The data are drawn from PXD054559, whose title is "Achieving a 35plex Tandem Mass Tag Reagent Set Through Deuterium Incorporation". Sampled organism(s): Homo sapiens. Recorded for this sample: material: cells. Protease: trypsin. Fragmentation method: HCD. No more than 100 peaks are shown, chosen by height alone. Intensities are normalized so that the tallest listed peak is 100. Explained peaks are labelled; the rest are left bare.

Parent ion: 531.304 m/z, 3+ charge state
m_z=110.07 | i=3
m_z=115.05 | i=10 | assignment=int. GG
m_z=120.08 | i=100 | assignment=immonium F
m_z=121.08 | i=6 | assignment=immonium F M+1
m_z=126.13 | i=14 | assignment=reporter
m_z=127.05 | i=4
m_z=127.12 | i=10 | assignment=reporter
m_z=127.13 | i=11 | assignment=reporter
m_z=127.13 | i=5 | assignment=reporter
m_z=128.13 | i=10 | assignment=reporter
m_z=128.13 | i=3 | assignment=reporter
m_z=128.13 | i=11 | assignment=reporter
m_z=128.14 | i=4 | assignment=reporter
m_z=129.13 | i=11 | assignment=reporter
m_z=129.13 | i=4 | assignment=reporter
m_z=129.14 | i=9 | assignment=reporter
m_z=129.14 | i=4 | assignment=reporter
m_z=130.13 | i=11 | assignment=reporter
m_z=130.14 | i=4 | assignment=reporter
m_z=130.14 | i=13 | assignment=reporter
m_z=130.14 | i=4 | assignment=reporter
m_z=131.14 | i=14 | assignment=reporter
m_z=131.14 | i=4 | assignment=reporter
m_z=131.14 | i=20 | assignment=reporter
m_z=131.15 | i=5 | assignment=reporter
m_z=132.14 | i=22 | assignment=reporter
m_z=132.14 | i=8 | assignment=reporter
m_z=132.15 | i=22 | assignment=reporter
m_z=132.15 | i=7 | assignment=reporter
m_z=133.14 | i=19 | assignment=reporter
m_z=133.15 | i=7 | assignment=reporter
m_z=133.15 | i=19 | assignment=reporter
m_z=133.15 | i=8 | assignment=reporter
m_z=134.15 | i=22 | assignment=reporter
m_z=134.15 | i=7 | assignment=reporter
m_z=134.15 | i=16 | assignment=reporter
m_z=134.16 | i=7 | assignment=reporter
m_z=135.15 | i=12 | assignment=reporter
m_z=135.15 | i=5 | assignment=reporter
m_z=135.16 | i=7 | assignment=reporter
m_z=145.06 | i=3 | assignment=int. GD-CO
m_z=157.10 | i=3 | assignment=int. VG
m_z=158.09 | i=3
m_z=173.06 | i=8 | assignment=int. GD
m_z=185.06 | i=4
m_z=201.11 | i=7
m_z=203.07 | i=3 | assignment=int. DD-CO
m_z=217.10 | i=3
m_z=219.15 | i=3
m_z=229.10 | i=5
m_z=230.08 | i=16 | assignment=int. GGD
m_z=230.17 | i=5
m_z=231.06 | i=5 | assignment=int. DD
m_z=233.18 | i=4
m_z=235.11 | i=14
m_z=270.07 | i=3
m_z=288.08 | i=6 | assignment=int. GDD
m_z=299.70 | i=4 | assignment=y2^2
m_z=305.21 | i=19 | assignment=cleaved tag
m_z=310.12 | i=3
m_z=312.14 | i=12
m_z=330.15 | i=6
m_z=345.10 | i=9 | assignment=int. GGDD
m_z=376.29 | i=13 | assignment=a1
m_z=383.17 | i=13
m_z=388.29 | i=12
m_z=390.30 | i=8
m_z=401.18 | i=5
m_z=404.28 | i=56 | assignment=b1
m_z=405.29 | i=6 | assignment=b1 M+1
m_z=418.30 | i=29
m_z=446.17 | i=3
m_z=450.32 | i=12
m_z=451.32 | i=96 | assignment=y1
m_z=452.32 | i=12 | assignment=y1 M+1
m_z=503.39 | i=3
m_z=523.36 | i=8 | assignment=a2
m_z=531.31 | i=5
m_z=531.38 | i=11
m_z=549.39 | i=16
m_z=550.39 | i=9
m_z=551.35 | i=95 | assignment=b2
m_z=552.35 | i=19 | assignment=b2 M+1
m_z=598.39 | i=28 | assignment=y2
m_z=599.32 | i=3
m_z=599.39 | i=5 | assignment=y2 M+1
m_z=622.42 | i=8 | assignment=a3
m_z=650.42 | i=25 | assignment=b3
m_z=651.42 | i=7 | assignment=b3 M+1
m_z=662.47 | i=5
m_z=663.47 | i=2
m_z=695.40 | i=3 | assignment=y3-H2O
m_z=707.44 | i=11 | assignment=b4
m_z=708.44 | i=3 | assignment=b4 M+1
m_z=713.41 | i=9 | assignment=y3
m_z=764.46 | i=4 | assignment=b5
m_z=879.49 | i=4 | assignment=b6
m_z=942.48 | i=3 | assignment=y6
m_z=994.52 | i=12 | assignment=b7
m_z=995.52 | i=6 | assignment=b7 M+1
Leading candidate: [TMTpro]-VFVGGDDFK[TMTpro] (almost certain, 99%)
Theoretical neutral mass: 1590.8903 Da
Cleavages seen: 8 of 8
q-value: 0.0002
Observed mass: 1590.890 Da